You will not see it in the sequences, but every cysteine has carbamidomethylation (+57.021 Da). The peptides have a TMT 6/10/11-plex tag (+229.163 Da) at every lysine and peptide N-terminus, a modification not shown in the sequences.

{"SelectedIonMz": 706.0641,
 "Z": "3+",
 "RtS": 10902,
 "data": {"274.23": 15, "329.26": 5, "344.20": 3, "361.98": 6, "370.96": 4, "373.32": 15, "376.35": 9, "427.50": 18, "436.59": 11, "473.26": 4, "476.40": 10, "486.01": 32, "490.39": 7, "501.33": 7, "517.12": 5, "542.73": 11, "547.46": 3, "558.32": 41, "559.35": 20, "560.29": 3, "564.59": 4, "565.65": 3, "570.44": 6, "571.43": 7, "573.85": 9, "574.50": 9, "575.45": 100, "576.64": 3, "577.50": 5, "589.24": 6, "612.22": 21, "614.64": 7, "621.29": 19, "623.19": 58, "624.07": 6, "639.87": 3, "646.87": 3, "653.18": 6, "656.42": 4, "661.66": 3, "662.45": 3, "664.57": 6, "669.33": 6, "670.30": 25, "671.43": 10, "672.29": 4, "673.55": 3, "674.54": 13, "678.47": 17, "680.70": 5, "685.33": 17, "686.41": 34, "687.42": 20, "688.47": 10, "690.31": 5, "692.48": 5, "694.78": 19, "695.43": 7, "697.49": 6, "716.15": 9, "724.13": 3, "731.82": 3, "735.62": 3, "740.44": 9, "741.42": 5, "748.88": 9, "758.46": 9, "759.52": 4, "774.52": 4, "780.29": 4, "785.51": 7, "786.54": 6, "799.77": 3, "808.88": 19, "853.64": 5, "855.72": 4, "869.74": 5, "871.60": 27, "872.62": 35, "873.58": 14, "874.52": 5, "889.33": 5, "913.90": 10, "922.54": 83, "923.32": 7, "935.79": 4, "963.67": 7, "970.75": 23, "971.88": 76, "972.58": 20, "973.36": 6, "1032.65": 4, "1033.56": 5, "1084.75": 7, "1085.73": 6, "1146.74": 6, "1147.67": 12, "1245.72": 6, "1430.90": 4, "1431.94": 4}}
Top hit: NLLTSLVNCSVQGQVVR (prob. 0.99)
Molecular formula: C87[13C]4H159N26[15N]O28S | Error: +1.5 ppm | Share of listed intensity explained: 45% | Cleavages seen: 13 of 16 | Source protein: Zinc finger and BTB domain-containing protein 40 (ZBTB40, Q9NUA8) | Position in protein: 111-127 | Taxon: Homo sapiens | Observed mass: 2115.170 Da | Order taken from the database: T4-S5, C9-S10
Peak labels: y2 = 274.23 | b1 = 344.20 | y3 = 373.32 | y8(2+) or b6(2+) = 436.59 | b7(2+) = 486.01 | y4 = 501.33 | b8(2+) = 542.73 | y5 = 558.32 | y5 iso1 = 559.35 | b3 = 570.44 | y10(2+) = 573.85 | b9(2+) or y11(2+) = 623.19 | y6 = 686.41 | y6 iso1 = 687.42 | b11(2+) = 716.15 | b5-18 = 740.44 | b5-18 iso1 = 741.42 | b5 = 758.46 | b5 iso1 = 759.52 | y7 = 785.51 | b13(2+) = 808.88 | b6-18 = 853.64 | b6 = 871.60 | b14(2+) or y8 = 872.62 | b7 = 970.75 | b16(2+) = 971.88 | y9 = 1032.65 | b8 = 1084.75 | b8 iso1 = 1085.73 | y10 = 1146.74 | y11 = 1245.72 | b11 = 1430.90 | b11 iso1 = 1431.94

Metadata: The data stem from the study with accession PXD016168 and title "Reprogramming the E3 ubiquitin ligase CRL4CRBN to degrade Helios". Derived from Homo sapiens. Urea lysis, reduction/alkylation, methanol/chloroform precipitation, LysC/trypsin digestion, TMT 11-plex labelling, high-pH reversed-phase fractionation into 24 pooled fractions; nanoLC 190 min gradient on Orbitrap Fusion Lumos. Experimental condition: run type: fraction series; strain: Jurkat; material: cells; health: T-cell acute lymphoblastic leukemia cell line; time: 4 hours; tmt channels: vehicle (DMSO) x3, ALV1 1 µM, ALV2 1 µM; fraction: 18. Digestion: trypsin. The fragmentation method was CID, and the measurements were made on Orbitrap Fusion Lumos. MS2 resolution: low (0.5 m/z tolerance).